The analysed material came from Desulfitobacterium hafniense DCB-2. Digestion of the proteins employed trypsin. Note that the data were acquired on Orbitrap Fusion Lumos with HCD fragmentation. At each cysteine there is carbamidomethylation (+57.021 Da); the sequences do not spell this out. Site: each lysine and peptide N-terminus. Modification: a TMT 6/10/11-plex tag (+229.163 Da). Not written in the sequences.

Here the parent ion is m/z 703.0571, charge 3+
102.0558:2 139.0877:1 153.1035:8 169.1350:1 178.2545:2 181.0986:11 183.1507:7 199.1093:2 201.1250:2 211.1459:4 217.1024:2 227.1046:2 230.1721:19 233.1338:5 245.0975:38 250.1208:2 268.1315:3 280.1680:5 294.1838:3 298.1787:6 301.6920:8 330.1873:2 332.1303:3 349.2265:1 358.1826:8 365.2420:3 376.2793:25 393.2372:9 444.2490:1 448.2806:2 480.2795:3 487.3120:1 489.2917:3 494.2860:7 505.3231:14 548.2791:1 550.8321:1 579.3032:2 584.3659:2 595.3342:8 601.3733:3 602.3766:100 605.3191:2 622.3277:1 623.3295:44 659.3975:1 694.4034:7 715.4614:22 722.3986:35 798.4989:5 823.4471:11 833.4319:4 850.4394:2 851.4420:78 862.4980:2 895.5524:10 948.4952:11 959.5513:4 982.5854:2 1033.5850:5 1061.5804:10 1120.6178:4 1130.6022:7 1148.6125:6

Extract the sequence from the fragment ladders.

Neutral precursor mass: 2106.149 Da, from m/z 703.0571 at charge 3+.

In the y series, reading runs from the C-terminus and begins at water plus a proton (19.018):
y1 376.2793: +357.2615 = K(+229.16)
y2 505.3231: +129.0438 = E
y3 602.3766: +97.0535 = P
y4 715.4614: +113.0848 = L/I
y5 862.4980: +147.0366 = M(+15.99)
y6 959.5513: +97.0533 = P
Step from the last y ion to MH+: 1147.61 = a gap (residues unknown)

b-ion series, N-terminus onward, starting at 1.007 (a proton):
b1 393.2372: +392.2299 = Y with the terminal +229.16
b2 494.2860: +101.0488 = T
b3 623.3295: +129.0435 = E
b4 722.3986: +99.0691 = V
b5 851.4420: +129.0434 = E
b6 948.4952: +97.0532 = P
b7 1061.5804: +113.0852 = L/I
b8 1148.6125: +87.0321 = S

The spectrum is assigned to YTEVEPLSPM[Oxidation]LPEK, calculated mass 2106.132 Da. Telling L from I takes more than these masses.

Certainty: 0.99
Fragment matches: y3 = 602.3766, b5 = 851.4420, b3 = 623.3295, internal-PM[Oxidation] = 245.0975, b4 = 722.3986, y1 = 376.2793, y4 = 715.4614, tag ion = 230.1721, y2 = 505.3231, a5 = 823.4471, b6 = 948.4952, b7 = 1061.5804, y6-64 = 895.5524, b1 = 393.2372, y3^2+ = 301.6920, internal-PM[Oxidation]L = 358.1826, a3 = 595.3342, b2 = 494.2860, a4 = 694.4034, internal-PL-28 = 183.1507, b8-18 = 1130.6022, b8 = 1148.6125, internal-PLS = 298.1787, a7 = 1033.5850, y5-64 = 798.4989, internal-PLS-18 = 280.1680, internal-PL = 211.1459, y6 = 959.5513, a8 = 1120.6178, b5-18 = 833.4319, y6^2+ = 480.2795, a1 = 365.2420, internal-SPM[Oxidation] = 332.1303, y3-18 = 584.3659, internal-PM[Oxidation]-28 = 217.1024, b3-18 = 605.3191, imm E = 102.0558, y5 = 862.4980, internal-EP = 227.1046, y7-64 = 982.5854, internal-LS = 201.1250, y6-64^2+ = 448.2806, internal-EP-28 = 199.1093, y2-18 = 487.3120, y4-18^2+ = 349.2265